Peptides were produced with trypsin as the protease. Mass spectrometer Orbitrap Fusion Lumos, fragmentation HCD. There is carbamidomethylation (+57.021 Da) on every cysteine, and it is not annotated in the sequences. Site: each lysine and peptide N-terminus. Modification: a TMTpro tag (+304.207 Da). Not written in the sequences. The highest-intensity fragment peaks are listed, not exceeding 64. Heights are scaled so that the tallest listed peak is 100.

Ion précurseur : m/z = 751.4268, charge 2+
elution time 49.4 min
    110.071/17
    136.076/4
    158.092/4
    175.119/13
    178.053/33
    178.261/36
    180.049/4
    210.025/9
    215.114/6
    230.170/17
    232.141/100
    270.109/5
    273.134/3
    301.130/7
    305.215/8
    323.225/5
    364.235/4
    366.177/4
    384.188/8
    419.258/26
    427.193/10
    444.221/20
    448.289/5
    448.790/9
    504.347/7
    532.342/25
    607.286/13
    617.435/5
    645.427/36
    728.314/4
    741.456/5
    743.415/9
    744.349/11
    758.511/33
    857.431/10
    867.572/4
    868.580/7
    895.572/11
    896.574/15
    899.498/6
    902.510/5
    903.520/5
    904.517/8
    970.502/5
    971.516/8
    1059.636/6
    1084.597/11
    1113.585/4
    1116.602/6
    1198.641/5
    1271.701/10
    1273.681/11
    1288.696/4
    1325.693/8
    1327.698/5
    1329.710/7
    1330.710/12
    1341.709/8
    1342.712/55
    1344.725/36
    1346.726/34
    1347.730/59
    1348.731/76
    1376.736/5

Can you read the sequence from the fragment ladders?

The precursor appears at m/z 751.4268 with charge 2+; its neutral mass is 1500.839 Da.

Starting from water plus a proton (19.018), the y series reads from the C-terminus:
y1 175.119: +156.101 = R
y2 232.141: +57.022 = G
y4 444.221: +212.080 = perhaps D + P (order unknown)
y5 607.286: +163.065 = Y
y6 744.349: +137.063 = H
y7 857.431: +113.082 = L/I
Beyond the last y ion, up to the whole peptide (MH+): 644.42 = residues not identified by this step

For the b series, read from the N-terminus and start from a proton (1.007):
b1 419.258: +418.251 = N with the terminal +304.21
b2 532.342: +113.084 = L/I
b3 645.427: +113.085 = L/I
b4 758.511: +113.084 = L/I
b5 895.572: +137.061 = H

Putting the steps together: NLLLHY<gap 212.080>GR. This is not a full sequence. Each L may be isoleucine.

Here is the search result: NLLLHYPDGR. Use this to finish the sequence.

212.080 = PD (calculated 212.080)
Calculated mass 1500.837 Da; observed 1500.839 Da.

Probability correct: 0.99
Matched peaks: 110.071 = Imm-H, 136.076 = Imm-Y, 158.092 = y1-NH3, 175.119 = y1, 215.114 = y2-NH3, 232.141 = y2, 270.109 = int PDG, 305.215 = whole tag, 364.235 = int LLH, 419.258 = b1, 427.193 = y4-NH3, 444.221 = y4, 448.289 = b5^2+, 504.347 = a2, 532.342 = b2, 607.286 = y5, 617.435 = a3, 645.427 = b3, 744.349 = y6, 758.511 = b4, 857.431 = y7, 867.572 = a5, 895.572 = b5